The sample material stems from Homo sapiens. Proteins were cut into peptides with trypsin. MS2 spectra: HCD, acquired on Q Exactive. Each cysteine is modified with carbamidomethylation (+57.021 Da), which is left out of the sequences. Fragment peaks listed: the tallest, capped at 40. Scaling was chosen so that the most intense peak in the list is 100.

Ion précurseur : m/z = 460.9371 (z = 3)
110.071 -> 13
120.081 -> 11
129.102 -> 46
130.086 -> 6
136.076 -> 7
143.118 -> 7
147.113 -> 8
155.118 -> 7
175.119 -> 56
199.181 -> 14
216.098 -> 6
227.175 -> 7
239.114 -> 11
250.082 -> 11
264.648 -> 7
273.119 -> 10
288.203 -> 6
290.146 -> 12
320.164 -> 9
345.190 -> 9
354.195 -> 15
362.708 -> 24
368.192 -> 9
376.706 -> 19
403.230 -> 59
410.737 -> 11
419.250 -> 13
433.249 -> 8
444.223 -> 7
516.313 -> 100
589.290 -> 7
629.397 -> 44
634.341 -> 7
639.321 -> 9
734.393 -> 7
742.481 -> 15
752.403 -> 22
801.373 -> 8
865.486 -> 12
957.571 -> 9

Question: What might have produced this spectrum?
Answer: GKTHSQLLIIDR
Match probability: 0.99

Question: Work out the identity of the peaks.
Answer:
516.313,y4
403.230,y3
175.119,y1
629.397,y5
752.403,b7
376.706,b7++
742.481,y6
199.181,internal-LL-CO
110.071,imm. H
290.146,y2
865.486,b8
239.114,internal-TH
273.119,y2-NH3
320.164,b6++
639.321,b6
957.571,y8
368.192,b7-NH3++
433.249,b8++
734.393,b7-H2O
227.175,internal-LL
216.098,internal-SQ